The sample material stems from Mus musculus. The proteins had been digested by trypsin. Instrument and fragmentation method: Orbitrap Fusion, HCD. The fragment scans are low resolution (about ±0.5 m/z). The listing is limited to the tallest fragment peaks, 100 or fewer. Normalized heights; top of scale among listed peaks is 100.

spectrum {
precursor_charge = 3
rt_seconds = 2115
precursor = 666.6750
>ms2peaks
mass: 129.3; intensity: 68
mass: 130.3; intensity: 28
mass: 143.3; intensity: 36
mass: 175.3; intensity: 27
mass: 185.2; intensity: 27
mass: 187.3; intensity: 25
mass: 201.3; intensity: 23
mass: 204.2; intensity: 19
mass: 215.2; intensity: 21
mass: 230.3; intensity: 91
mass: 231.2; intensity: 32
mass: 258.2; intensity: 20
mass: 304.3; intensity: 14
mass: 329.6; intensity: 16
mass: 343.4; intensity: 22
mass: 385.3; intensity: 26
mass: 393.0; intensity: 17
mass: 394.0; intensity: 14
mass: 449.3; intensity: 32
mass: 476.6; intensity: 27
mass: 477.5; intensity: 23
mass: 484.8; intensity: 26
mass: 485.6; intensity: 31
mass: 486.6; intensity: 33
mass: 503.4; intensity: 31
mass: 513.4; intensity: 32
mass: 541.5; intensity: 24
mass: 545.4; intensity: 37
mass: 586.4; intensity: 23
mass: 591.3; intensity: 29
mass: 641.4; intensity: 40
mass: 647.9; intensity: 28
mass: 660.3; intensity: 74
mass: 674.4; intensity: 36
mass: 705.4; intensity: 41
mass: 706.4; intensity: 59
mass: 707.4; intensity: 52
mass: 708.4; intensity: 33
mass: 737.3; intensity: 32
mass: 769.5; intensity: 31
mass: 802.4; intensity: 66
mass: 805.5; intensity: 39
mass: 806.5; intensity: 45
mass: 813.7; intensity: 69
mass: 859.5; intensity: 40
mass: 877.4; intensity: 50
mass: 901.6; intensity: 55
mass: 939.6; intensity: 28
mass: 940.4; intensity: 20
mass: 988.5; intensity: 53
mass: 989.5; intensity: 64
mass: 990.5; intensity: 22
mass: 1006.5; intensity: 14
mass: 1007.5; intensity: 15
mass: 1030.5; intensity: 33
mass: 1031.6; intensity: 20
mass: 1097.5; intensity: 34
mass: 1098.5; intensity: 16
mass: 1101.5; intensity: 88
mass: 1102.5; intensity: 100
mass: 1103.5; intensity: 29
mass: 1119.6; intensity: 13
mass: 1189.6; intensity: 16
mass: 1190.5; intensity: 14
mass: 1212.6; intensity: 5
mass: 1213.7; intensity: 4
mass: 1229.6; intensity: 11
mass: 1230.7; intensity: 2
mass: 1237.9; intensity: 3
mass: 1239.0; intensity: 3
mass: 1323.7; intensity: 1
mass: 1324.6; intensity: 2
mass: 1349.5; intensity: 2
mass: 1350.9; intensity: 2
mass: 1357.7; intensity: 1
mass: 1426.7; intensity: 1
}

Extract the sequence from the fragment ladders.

In neutral form, the 3+ precursor at m/z 666.6750 has a mass of 1997.003 Da.

y series, read from the C-terminus, beginning at water plus a proton (19.018):
y1 175.3: +156.3 = R
y2 304.3: +129.0 = E
y4 545.4: +241.1 = perhaps K/Q + L/I (order unknown)
y5 674.4: +129.0 = E
y6 802.4: +128.0 = K/Q
y7 901.6: +99.2 = V
y8 1030.5: +128.9 = E
y9 1101.5: +71.0 = A
y10 1229.6: +128.1 = K/Q
y11 1357.7: +128.1 = K/Q
Difference between MH+ and the last y ion: 640.3 = a stretch that the mass alone does not identify

b ladder, read from the N-terminal end, beginning with a proton (1.007):
b 513.4: +512.4 = a stretch that the mass alone does not identify
b 641.4: +128.0 = K/Q
b 769.5: +128.1 = K/Q
b 1097.5: +328.0 = a stretch that the mass alone does not identify
b 1324.6: +227.1 = perhaps A + R, or K/Q + V, or L/I + N (order unknown)

The steps fix {512.4}(K/Q)(K/Q)(K/Q)AEV(K/Q)E{241.1}ER, where a mass stands for residues that they leave open.

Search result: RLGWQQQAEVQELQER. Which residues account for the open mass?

RLGW accounts for the 512.4 gap (calc. 512.286).
LQ accounts for the 241.1 gap (calc. 241.143).
Whole peptide: calculated 1997.008 Da, measured 1997.003.

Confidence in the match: firm
Annotated peaks:
- 1101.5: y9
- 129.3: a1
- 802.4: y6
- 901.6: y7
- 641.4: b5
- 545.4: y4
- 674.4: y5
- 1097.5: b9
- 1030.5: y8
- 513.4: b4
- 449.3: b7²⁺
- 769.5: b6
- 175.3: y1
- 484.8: b8²⁺
- 385.3: b6²⁺
- 1031.6: y8+i
- 1098.5: b9+i
- 304.3: y2
- 1229.6: y10
- 1212.6: y10-NH3
- 1213.7: y10-NH3+i
- 1230.7: y10+i
- 1324.6: b11
- 1357.7: y11